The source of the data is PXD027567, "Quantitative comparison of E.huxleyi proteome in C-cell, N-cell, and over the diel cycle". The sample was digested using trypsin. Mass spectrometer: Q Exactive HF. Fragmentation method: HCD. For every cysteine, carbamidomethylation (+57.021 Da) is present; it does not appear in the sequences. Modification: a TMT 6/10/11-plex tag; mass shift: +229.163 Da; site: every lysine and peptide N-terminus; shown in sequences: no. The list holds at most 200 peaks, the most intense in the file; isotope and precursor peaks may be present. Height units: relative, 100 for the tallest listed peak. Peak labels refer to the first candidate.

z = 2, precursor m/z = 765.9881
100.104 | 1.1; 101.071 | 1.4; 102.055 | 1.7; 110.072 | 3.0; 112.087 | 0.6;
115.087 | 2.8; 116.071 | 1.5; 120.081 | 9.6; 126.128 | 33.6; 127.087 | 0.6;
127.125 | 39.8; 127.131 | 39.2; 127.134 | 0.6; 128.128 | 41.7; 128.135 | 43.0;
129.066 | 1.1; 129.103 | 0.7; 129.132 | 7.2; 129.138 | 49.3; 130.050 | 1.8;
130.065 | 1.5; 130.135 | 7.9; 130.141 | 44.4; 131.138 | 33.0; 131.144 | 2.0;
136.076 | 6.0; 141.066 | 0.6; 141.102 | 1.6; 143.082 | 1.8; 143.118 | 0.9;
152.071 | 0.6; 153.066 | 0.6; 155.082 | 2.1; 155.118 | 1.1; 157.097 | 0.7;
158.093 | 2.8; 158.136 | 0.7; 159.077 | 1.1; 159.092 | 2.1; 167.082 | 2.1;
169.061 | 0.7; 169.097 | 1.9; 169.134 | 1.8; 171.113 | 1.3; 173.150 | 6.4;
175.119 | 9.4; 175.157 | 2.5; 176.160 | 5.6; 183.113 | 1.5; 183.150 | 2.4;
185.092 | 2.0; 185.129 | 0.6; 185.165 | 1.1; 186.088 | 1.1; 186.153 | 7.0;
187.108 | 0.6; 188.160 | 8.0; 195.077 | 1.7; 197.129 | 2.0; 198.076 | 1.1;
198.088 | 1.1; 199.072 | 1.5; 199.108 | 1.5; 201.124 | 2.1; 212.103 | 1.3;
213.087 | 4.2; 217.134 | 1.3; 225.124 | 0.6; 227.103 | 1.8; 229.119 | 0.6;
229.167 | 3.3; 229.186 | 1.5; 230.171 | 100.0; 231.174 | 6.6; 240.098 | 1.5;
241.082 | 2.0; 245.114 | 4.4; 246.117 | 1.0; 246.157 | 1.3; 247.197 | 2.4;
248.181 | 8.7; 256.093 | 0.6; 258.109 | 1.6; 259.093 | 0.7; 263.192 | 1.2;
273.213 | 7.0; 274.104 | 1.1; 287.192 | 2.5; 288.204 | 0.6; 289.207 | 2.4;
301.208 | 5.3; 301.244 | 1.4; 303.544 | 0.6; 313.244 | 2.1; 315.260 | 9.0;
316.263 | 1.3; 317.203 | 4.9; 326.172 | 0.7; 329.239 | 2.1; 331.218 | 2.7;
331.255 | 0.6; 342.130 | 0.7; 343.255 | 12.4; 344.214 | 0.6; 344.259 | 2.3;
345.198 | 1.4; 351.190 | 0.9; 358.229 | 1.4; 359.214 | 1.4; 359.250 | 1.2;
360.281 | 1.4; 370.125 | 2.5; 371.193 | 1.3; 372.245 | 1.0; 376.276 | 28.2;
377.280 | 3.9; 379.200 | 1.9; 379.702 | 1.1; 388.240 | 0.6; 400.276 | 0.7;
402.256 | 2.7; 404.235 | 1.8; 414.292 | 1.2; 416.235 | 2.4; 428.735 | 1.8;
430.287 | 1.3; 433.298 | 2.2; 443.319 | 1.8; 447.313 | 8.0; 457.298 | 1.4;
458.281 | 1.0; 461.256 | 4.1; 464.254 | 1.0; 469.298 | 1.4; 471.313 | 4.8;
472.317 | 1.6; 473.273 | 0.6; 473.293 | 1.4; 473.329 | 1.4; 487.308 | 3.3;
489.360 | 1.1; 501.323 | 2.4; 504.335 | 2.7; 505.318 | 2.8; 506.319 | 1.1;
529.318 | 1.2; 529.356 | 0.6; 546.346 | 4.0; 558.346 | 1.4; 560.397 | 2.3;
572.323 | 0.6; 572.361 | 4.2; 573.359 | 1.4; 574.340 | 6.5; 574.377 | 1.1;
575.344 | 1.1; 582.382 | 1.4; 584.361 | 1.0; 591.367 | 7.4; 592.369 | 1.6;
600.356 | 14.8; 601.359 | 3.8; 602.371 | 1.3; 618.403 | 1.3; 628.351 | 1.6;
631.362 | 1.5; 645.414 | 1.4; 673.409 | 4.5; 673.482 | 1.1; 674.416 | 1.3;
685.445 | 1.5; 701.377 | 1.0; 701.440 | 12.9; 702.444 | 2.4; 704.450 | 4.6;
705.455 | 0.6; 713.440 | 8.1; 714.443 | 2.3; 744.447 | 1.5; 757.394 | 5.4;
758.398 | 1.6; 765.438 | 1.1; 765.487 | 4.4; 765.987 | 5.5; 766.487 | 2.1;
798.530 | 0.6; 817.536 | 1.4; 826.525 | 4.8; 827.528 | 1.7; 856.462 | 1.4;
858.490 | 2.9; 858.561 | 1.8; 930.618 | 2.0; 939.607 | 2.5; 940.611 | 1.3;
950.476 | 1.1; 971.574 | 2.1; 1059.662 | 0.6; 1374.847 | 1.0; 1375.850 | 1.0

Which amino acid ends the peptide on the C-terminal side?
Lysine, symbol K.

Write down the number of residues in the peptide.
11 amino acid residues.

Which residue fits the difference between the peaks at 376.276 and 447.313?
It works out to 71.037, which fits alanine (A) (residue mass 71.037).

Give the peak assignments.
y1	376.276
y2	447.313
y3	560.397
y4	673.482
y6	858.561
b1	317.203
b2	404.235
b3	461.256
b4	574.340
b5	673.409
b6	744.447
b7	858.490
b8	971.574
y1-NH3	359.250
y2-NH3	430.287
a1	289.207
a4	546.346
a5	645.414
prec^2	765.987
intact tag	230.171
reporter	126.128
reporter	127.125
reporter	127.131
reporter	127.134
reporter	128.128
reporter	128.135
reporter	129.132
reporter	129.138
reporter	130.135
reporter	130.141
reporter	131.138
reporter	131.144
intact tag isotope	231.174
y1 isotope	377.280
b4 isotope	575.344
b5 isotope	674.416
prec^2 isotope	766.487

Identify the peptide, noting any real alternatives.
SSGLVANLLAK, secure
Likely interfering peptide: LQELILSQK, 2+, precursor 765.49. Ions: b2 471.313, y2 504.335, y3 591.367, b3 600.356, y4 704.450, b4 713.440, y5 817.536, b5 826.525, y6 930.618, b6 939.607, y7 1059.662